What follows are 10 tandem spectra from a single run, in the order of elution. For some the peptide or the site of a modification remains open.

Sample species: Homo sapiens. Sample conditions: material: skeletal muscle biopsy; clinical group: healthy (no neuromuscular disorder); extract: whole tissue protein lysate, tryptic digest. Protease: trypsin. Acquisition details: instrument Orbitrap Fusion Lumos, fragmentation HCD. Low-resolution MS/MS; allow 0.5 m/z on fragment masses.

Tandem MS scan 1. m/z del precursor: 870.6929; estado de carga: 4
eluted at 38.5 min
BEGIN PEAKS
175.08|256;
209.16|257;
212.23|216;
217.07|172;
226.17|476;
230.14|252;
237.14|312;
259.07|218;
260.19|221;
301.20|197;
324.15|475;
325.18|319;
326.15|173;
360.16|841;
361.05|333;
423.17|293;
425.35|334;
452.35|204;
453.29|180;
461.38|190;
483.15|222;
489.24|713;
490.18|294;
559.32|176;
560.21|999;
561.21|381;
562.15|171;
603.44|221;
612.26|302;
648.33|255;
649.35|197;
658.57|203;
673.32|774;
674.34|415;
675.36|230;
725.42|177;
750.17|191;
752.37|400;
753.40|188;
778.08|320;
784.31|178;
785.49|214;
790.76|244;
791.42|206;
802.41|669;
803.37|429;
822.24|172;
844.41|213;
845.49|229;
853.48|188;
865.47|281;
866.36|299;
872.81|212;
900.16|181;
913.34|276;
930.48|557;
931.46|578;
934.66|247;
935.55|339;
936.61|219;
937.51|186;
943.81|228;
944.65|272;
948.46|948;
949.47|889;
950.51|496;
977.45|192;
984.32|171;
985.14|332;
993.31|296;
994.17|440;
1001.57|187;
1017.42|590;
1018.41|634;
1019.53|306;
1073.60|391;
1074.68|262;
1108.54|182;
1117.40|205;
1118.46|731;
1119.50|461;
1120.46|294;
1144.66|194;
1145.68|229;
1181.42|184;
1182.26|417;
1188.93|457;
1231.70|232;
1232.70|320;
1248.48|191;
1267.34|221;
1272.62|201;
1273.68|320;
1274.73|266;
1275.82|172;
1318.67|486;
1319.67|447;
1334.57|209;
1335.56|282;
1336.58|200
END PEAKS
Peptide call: ASAAPKPEPVPVQKPTVTSVC[+57.0215]SETSQELAEGQR as its M+1 isotope
Est. probability: 0.80
Observed mass: 3478.742 Da (M+1 peak)
Assignments:
| m/z | ion |
|---|---|
| 175.08 | y1 |
| 360.16 | y3 |
| 489.24 | y4 |
| 560.21 | y5 |
| 673.32 | y6 |
| 802.41 | y7 |
| 930.48 | y8 |
| 1017.42 | y9 |
| 1118.46 | y10 |
| 1334.57 | y12 |
| 985.14 | y27^3 |
| 230.14 | b3 |
| 301.20 | b4 |
| 752.37 | b8 |
| 425.35 | b9^2 |
| 948.46 | b10 |
| 1144.66 | b12 |
| 1272.62 | b13 |
| 900.16 | b18^2 |
| 943.81 | b19^2 |
| 993.31 | b20^2 |
| 1181.42 | b23^2 |
| 1231.70 | b24^2 |
| 931.46 | b10-NH3 |
| 934.66 | b19-H2O^2 |
| 490.18 | y4+i |
| 561.21 | y5+i |
| 674.34 | y6+i |
| 753.40 | b8+i |
| 803.37 | y7+i |
| 1119.50 | y10+i |

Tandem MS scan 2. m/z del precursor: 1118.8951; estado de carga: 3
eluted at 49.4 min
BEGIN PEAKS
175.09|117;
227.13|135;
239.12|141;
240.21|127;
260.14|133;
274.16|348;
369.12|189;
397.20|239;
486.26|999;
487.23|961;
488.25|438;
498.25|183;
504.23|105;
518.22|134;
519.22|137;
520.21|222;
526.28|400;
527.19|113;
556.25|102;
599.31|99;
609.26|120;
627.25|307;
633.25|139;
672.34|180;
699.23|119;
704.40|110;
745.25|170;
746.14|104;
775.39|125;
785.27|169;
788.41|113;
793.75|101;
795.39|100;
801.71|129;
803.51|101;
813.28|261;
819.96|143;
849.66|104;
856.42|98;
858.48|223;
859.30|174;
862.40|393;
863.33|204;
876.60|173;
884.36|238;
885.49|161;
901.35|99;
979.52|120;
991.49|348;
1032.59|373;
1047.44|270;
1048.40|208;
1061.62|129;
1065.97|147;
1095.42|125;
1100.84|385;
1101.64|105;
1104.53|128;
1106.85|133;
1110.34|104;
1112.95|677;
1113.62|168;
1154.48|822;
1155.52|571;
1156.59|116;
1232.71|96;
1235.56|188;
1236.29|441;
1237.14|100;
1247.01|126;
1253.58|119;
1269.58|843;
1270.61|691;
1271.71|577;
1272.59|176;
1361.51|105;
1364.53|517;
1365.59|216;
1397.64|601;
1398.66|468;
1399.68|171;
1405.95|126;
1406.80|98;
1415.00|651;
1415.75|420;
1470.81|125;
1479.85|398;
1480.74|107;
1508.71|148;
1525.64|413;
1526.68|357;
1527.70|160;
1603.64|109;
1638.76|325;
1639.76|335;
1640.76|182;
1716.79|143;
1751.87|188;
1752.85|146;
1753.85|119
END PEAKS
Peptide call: ASTHETWAYGKEQILLQKDYESASLTEVR as its M+1 isotope
Est. probability: 0.65
Competing matches: ASTHETWAYGKEQILLQ[+0.9840]KDYESASLTEVR 0.15; ASTHETWAYGKEQ[+0.9840]ILLQKDYESASLTEVR 0.05
From protein: Alpha-actinin-2 (ACTN2, P35609) | Protein positions: 410-438 | Observed mass: 3353.663 Da (M+1 peak)
Assignments for the first candidate:
| m/z | ion |
|---|---|
| 175.09 | y1 |
| 274.16 | y2 |
| 504.23 | y4 |
| 704.40 | y6 |
| 775.39 | y7 |
| 862.40 | y8 |
| 991.49 | y9 |
| 1154.48 | y10 |
| 1269.58 | y11 |
| 1397.64 | y12 |
| 1525.64 | y13 |
| 1638.76 | y14 |
| 819.96 | y14^2 |
| 1751.87 | y15 |
| 876.60 | y15^2 |
| 1061.62 | y18^2 |
| 1235.56 | y21^2 |
| 1364.53 | y23^2 |
| 1415.00 | y24^2 |
| 1032.59 | y26^3 |
| 260.14 | b3 |
| 397.20 | b4 |
| 526.28 | b5 |
| 627.25 | b6 |
| 813.28 | b7 |
| 884.36 | b8 |
| 1047.44 | b9 |
| 1104.53 | b10 |
| 1361.51 | b12 |
| 801.71 | b14^2 |
| 858.48 | b15^2 |
| 1100.84 | b19^2 |
| 486.26 | y4-H2O |
| 1508.71 | y13-NH3 |
| 609.26 | b6-H2O |
| 795.39 | b7-H2O |
| 369.12 | a4 |
| 527.19 | b5+i |
| 863.33 | y8+i |
| 885.49 | b8+i |
| 1048.40 | b9+i |
| 1155.52 | y10+i |
| 1270.61 | y11+i |
| 1398.66 | y12+i |
| 1526.68 | y13+i |
| 1639.76 | y14+i |
| 1752.85 | y15+i |

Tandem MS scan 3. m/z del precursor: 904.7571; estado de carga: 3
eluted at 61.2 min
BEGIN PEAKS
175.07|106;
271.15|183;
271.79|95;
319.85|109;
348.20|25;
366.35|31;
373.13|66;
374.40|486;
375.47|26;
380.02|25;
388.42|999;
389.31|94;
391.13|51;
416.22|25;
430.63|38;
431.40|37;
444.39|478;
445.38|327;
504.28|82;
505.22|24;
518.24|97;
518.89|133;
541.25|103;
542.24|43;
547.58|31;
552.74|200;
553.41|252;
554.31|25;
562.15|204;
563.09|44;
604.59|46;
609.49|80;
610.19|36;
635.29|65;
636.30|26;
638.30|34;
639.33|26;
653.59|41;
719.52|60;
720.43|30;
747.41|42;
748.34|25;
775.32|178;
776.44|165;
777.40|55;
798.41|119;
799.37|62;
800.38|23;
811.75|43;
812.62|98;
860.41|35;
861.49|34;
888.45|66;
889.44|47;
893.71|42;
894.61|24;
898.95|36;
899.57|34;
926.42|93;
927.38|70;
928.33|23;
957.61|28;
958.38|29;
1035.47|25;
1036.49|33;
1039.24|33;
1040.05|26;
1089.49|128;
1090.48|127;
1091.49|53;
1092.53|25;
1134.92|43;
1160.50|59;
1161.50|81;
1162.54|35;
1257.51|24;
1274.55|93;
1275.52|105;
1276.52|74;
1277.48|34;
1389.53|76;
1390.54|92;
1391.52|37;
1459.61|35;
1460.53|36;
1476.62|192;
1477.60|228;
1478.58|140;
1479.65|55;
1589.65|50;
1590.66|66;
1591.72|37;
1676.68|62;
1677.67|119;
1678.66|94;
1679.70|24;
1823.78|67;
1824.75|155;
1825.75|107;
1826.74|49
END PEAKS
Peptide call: RSEAPPHIFSISDN[+0.9840]AYQYMLTDR
Est. probability: 0.40
Competing matches: RSEAPPHIFSISDNAYQ[+0.9840]YMLTDR 0.30
Localization is not certain.
Observed mass: 2711.249 Da
Assignments for the first candidate:
| m/z | ion |
|---|---|
| 175.07 | y1 |
| 391.13 | y3 |
| 504.28 | y4 |
| 635.29 | y5 |
| 798.41 | y6 |
| 926.42 | y7 |
| 1089.49 | y8 |
| 1160.50 | y9 |
| 1275.52 | y10 |
| 1390.54 | y11 |
| 1477.60 | y12 |
| 1590.66 | y13 |
| 1677.67 | y14 |
| 1824.75 | y15 |
| 1134.92 | y19^2 |
| 541.25 | b5 |
| 271.15 | b5^2 |
| 638.30 | b6 |
| 319.85 | b6^2 |
| 775.32 | b7 |
| 388.42 | b7^2 |
| 888.45 | b8 |
| 1035.47 | b9 |
| 562.15 | b10^2 |
| 719.52 | b13^2 |
| 812.62 | b15^2 |
| 1257.51 | y10-H2O |
| 1459.61 | y12-H2O |
| 1460.53 | y12-NH3 |
| 552.74 | b10-H2O^2 |
| 609.49 | b11-H2O^2 |
| 416.22 | a4 |
| 860.41 | a8 |
| 444.39 | b8^2 or b4 |
| 518.24 | b9^2 or b14^3 |
| 1161.50 | b20^2 or y20-H2O^2 |
| 505.22 | y4+i |
| 542.24 | b5+i |
| 636.30 | y5+i |
| 799.37 | y6+i |
| 889.44 | b8+i |
| 927.38 | y7+i |
| 1276.52 | y10+i |
| 1391.52 | y11+i |
| 1478.58 | y12+i |
| 1591.72 | y13+i |
| 1678.66 | y14+i |
| 1825.75 | y15+i |

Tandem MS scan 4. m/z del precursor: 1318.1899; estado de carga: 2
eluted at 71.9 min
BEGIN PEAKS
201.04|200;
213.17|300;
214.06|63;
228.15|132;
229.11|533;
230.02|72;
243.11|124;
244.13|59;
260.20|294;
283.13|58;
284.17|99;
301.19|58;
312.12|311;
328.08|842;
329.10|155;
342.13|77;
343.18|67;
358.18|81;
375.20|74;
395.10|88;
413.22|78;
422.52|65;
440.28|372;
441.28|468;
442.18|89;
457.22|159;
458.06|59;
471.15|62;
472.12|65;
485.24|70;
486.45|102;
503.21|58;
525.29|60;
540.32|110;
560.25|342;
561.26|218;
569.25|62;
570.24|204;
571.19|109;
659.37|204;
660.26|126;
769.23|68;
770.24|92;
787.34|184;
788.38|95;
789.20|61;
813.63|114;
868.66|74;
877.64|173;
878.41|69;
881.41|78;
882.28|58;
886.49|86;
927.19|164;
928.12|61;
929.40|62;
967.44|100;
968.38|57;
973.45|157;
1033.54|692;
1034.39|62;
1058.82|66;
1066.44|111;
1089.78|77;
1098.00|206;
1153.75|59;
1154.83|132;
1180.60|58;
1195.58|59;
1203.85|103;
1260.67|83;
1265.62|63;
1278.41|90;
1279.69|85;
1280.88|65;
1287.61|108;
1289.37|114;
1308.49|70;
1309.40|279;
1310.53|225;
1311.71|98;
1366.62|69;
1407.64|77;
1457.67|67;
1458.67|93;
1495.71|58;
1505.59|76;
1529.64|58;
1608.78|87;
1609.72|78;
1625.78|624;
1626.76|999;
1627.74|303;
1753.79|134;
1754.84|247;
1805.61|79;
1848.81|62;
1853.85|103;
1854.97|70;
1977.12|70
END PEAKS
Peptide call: none found
Observed mass: 2634.365 Da

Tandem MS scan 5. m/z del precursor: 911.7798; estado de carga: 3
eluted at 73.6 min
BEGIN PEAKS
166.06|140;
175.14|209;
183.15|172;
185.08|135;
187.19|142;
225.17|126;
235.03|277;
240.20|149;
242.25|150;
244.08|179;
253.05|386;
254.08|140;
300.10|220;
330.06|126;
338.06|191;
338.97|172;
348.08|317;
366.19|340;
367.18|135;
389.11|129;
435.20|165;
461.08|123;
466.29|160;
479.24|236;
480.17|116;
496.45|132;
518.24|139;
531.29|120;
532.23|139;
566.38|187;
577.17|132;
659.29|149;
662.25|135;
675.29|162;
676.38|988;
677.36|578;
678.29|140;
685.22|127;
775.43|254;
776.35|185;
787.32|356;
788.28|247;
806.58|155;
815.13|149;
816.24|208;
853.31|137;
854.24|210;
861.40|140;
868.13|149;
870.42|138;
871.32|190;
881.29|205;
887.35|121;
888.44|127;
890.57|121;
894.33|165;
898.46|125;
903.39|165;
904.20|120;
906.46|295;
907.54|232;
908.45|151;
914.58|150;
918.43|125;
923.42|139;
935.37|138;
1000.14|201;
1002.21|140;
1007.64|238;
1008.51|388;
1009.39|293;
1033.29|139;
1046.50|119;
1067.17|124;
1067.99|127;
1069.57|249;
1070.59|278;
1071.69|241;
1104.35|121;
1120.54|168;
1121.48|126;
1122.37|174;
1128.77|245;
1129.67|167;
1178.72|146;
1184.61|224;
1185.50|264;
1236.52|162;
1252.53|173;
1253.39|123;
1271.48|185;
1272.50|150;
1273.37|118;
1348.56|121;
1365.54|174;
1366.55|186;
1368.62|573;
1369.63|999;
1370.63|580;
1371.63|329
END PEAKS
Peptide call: [+27.9949]-HSLLSGEEKENLPSDYMVPIFSGR
Est. probability: 0.80
Observed mass: 2732.318 Da
Assignments:
| m/z | ion |
|---|---|
| 175.14 | y1 |
| 466.29 | y4 |
| 676.38 | y6 |
| 775.43 | y7 |
| 906.46 | y8 |
| 1069.57 | y9 |
| 1368.62 | y12 |
| 166.06 | b1 |
| 253.05 | b2 |
| 366.19 | b3 |
| 479.24 | b4 |
| 240.20 | b4^2 |
| 881.29 | b8 |
| 1252.53 | b11 |
| 914.58 | b16^2 |
| 659.29 | y6-NH3 |
| 888.44 | y8-H2O |
| 235.03 | b2-H2O |
| 348.08 | b3-H2O |
| 1120.54 | b10-H2O |
| 1184.61 | y10 or y21^2 |
| 1253.39 | b11+i |

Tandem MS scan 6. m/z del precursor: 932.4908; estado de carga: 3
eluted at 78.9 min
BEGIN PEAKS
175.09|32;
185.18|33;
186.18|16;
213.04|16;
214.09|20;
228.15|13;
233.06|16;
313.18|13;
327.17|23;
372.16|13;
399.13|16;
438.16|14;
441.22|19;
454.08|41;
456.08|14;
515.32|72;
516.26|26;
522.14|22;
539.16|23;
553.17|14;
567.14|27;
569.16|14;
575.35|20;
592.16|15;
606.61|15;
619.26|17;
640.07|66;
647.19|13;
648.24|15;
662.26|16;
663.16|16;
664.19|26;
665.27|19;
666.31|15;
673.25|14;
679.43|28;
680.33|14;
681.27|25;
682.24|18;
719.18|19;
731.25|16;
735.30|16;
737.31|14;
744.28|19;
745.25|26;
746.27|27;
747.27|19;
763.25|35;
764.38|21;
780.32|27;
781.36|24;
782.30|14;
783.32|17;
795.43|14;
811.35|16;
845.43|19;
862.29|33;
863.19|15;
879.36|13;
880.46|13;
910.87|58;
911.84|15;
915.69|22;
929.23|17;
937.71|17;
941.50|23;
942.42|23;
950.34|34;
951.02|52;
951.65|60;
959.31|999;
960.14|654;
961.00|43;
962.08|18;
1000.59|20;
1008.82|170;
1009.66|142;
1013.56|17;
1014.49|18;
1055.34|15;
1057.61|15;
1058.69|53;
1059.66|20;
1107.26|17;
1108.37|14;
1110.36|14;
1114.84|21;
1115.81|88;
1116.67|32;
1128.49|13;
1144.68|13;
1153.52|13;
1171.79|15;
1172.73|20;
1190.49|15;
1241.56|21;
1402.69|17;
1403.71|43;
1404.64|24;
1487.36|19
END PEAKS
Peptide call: TSC[+47.9847]NLNVVPPHVEFLRPLTDLQVR
Est. probability: 0.85
Theoretical neutral mass: 2794.4436 Da | From protein: Titin (TTN, Q8WZ42) | Protein positions: 13290-13313 | Observed mass: 2794.451 Da
Assignments:
| m/z | ion |
|---|---|
| 175.09 | y1 |
| 515.32 | y4 |
| 941.50 | y8 |
| 679.43 | y11^2 |
| 959.31 | y16^2 |
| 1008.82 | y17^2 |
| 454.08 | b4 |
| 567.14 | b5 |
| 681.27 | b6 |
| 780.32 | b7 |
| 664.19 | b6-NH3 |
| 763.25 | b7-NH3 |
| 539.16 | a5 |
| 516.26 | y4+i |
| 764.38 | b7-NH3+i |

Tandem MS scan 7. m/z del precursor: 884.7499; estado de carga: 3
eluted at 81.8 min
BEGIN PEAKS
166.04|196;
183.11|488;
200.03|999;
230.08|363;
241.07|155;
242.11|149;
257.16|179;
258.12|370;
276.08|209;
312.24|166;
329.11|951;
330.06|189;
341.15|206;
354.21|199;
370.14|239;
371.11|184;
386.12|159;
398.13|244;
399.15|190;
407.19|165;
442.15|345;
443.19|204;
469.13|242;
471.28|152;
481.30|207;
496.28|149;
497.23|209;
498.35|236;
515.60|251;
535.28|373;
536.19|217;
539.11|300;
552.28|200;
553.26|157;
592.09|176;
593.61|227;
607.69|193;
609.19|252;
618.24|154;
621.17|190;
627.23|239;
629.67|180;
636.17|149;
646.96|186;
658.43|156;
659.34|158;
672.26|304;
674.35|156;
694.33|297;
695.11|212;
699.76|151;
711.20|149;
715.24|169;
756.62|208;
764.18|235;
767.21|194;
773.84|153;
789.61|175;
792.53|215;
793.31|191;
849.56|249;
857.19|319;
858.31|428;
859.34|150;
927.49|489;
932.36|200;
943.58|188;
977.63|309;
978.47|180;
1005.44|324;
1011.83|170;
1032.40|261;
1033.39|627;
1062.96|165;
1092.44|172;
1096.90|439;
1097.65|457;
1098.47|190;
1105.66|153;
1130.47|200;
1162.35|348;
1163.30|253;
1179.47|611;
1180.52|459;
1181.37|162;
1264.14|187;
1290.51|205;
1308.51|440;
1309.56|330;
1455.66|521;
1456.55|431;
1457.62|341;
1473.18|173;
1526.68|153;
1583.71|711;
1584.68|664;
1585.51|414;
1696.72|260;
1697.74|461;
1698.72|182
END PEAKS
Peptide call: AQELQQ[+0.9840]TGVLGAFESSFWHMQEK
Est. probability: 0.30
Competing matches: AQELQ[+0.9840]QTGVLGAFESSFWHMQEK 0.20
Localization is not certain.
Observed mass: 2651.228 Da
Assignments for the first candidate:
| m/z | ion |
|---|---|
| 276.08 | y2 |
| 535.28 | y4 |
| 672.26 | y5 |
| 858.31 | y6 |
| 1005.44 | y7 |
| 1092.44 | y8 |
| 1179.47 | y9 |
| 1308.51 | y10 |
| 1455.66 | y11 |
| 1526.68 | y12 |
| 1583.71 | y13 |
| 792.53 | y13^2 |
| 1696.72 | y14 |
| 977.63 | y17^2 |
| 1162.35 | y20^2 |
| 200.03 | b2 |
| 329.11 | b3 |
| 442.15 | b4 |
| 258.12 | y2-H2O |
| 386.12 | y3-H2O |
| 1290.51 | y10-H2O |
| 552.28 | b5-H2O |
| 859.34 | y6+i |
| 1180.52 | y9+i |
| 1309.56 | y10+i |
| 1456.55 | y11+i |
| 1584.68 | y13+i |

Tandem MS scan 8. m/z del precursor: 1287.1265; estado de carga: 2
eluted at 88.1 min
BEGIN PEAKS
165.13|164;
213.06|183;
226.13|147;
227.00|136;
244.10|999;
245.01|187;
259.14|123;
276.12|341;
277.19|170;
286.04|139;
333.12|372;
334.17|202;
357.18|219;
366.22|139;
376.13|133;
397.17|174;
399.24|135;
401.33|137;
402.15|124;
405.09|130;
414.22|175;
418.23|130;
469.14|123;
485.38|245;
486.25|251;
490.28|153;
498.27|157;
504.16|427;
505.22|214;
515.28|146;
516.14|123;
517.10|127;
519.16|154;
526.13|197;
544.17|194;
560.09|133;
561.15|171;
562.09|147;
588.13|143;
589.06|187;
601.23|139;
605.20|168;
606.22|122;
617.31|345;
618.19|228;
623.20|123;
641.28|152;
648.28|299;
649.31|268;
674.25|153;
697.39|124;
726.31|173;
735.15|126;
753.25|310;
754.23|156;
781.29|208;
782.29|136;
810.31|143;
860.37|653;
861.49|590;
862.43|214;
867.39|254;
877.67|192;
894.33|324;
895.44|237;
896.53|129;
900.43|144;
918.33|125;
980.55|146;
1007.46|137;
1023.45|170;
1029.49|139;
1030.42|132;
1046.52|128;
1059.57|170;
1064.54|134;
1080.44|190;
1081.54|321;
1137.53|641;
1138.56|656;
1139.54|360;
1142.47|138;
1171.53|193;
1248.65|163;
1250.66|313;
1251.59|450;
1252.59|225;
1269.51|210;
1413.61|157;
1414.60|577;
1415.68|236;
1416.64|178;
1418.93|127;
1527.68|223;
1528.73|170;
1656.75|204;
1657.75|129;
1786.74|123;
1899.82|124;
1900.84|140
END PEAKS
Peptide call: FQGLDLN[+0.9840]EELYLGGYPDYGAIPK
Est. probability: 0.25
Observed mass: 2572.238 Da
Assignments:
| m/z | ion |
|---|---|
| 244.10 | y2 |
| 357.18 | y3 |
| 485.38 | y5 |
| 648.28 | y6 |
| 860.37 | y8 |
| 1023.45 | y9 |
| 1080.44 | y10 |
| 1137.53 | y11 |
| 1250.66 | y12 |
| 1413.61 | y13 |
| 1899.82 | y17 |
| 1064.54 | y19^2 |
| 276.12 | b2 |
| 333.12 | b3 |
| 561.15 | b5 |
| 674.25 | b6 |
| 918.33 | b8 |
| 226.13 | y2-H2O |
| 259.14 | b2-NH3 |
| 544.17 | b5-NH3 |
| 900.43 | b8-H2O |
| 1029.49 | b9-H2O |
| 1142.47 | b10-H2O |
| 418.23 | a4 |
| 1900.84 | y17+i |

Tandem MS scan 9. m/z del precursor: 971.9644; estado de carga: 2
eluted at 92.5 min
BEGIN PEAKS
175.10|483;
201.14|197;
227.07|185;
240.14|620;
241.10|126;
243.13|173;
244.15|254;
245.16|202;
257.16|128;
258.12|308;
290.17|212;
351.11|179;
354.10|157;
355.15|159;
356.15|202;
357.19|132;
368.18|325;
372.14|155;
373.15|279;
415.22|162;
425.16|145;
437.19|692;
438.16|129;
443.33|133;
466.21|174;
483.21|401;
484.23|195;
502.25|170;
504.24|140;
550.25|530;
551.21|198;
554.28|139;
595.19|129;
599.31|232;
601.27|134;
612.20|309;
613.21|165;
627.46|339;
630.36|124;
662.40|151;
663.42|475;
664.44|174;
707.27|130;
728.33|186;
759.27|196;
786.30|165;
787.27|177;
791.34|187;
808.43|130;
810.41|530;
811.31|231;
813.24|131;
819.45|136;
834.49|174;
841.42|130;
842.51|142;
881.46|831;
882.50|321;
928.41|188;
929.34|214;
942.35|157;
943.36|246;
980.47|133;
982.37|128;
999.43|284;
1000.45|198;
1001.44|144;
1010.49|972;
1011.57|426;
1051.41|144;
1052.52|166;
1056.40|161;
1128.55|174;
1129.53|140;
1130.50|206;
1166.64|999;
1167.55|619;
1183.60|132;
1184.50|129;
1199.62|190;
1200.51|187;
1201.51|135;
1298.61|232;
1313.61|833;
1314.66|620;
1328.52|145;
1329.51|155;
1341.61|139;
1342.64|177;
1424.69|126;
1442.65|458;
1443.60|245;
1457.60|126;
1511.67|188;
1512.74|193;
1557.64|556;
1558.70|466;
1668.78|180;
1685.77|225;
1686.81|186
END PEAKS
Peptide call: EQQDEFK[+27.9949]EAFLLFDR
Est. probability: 0.90
Theoretical neutral mass: 1941.9109 Da | From protein: Myosin light chain 1/3, skeletal muscle isoform (MYL1, P05976) | Protein positions: 50-64 | Observed mass: 1941.914 Da
Assignments:
| m/z | ion |
|---|---|
| 175.10 | y1 |
| 290.17 | y2 |
| 437.19 | y3 |
| 550.25 | y4 |
| 663.42 | y5 |
| 810.41 | y6 |
| 881.46 | y7 |
| 1010.49 | y8 |
| 1166.64 | y9 |
| 1313.61 | y10 |
| 1442.65 | y11 |
| 1557.64 | y12 |
| 1685.77 | y13 |
| 258.12 | b2 |
| 1424.69 | y11-H2O |
| 1668.78 | y13-NH3 |
| 240.14 | b2-H2O |
| 368.18 | b3-H2O |
| 483.21 | b4-H2O |
| 612.20 | b5-H2O |
| 759.27 | b6-H2O |
| 438.16 | y3+i |
| 551.21 | y4+i |
| 664.44 | y5+i |
| 811.31 | y6+i |
| 882.50 | y7+i |
| 1011.57 | y8+i |
| 1167.55 | y9+i |
| 1314.66 | y10+i |
| 1443.60 | y11+i |
| 1558.70 | y12+i |
| 1686.81 | y13+i |

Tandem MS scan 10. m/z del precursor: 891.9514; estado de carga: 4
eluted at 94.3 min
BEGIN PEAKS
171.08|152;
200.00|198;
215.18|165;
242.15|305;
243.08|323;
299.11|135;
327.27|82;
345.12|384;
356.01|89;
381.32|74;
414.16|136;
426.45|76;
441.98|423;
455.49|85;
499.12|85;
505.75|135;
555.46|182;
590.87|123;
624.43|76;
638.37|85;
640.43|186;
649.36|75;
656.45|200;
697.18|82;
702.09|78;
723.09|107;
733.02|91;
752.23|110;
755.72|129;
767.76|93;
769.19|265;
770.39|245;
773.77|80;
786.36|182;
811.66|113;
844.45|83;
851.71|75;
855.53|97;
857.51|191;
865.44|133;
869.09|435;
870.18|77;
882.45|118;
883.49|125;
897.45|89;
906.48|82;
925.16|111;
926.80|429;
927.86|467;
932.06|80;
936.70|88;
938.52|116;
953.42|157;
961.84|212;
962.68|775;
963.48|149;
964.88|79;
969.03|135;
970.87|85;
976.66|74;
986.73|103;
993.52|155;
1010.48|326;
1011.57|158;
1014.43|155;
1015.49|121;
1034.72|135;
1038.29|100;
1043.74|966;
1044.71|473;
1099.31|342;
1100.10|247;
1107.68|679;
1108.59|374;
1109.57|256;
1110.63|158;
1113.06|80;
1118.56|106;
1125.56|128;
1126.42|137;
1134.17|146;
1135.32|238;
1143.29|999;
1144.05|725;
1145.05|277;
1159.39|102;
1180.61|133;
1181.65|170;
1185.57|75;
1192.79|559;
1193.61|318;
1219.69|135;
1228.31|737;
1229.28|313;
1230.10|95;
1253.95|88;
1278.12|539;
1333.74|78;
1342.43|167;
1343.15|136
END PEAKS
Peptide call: LEIGQDLIQVAVAQ[+0.9840]YADTVRPEFYFNTHPTK
Est. probability: 0.45
Competing matches: LEIGQDLIQVAVAQYADTVRPEFYFNTHPTK as its M+1 isotope 0.20; LEIGQDLIQVAVAQYADTVRPEFYFN[+0.9840]THPTK 0.05
Observed mass: 3563.776 Da
Assignments for the first candidate:
| m/z | ion |
|---|---|
| 345.12 | y3 |
| 697.18 | y6 |
| 844.45 | y7 |
| 869.09 | y14^2 |
| 926.80 | y15^2 |
| 961.84 | y16^2 |
| 1043.74 | y17^2 |
| 1143.29 | y19^2 |
| 1192.79 | y20^2 |
| 1228.31 | y21^2 |
| 1278.12 | y22^2 |
| 1342.43 | y23^2 |
| 243.08 | b2 |
| 882.45 | b8 |
| 1010.48 | b9 |
| 1180.61 | b11 |
| 857.51 | b16^2 |
| 865.44 | b8-NH3 |
| 215.18 | a2 |
| 1011.57 | b9+i |